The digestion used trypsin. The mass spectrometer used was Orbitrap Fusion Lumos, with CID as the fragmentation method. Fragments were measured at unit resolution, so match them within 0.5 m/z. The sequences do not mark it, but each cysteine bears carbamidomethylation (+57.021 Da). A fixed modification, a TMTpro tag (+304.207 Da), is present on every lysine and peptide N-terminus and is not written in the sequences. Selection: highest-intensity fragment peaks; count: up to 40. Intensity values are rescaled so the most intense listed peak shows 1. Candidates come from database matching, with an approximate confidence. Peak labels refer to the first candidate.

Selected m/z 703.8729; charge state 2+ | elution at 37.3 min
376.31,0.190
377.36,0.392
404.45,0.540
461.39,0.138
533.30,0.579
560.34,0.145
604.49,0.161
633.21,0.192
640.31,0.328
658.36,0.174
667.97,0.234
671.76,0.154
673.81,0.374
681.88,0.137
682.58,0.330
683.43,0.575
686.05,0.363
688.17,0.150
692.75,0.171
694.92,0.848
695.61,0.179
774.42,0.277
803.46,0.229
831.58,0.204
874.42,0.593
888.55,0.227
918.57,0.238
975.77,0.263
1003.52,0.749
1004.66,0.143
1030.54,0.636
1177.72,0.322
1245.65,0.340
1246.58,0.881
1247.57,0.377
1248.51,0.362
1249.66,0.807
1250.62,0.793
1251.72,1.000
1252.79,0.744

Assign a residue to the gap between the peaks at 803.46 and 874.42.
A gap of 70.96 fits alanine (A), residue mass 71.04.

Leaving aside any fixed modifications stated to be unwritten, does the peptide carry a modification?
No, none to report.

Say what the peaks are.
m/z 633.21: y6
m/z 803.46: y8 +GL
m/z 874.42: y9 +A
m/z 1003.52: y10 +E
m/z 404.45: b1 +V
m/z 533.30: b2 +E
m/z 604.49: b3 +A
m/z 774.42: b5 +GL
m/z 831.58: b6 +G
m/z 918.57: b7 +S
m/z 975.77: b8 +G
m/z 376.31: a1
m/z 694.92: precursor-H2O^2
m/z 1004.66: y10 iso1

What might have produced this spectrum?
VEAGLGSGPCR (high)

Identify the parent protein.
MMS19 nucleotide excision repair protein homolog (MMS19, Q96T76), residues 785 to 795.

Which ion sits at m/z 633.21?
The ion y6 accounts for m/z 633.21: the last 6 residues (GSGPCR), charge 1+.

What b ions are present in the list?
b1, b2, b3, b5, b6, b7 and b8.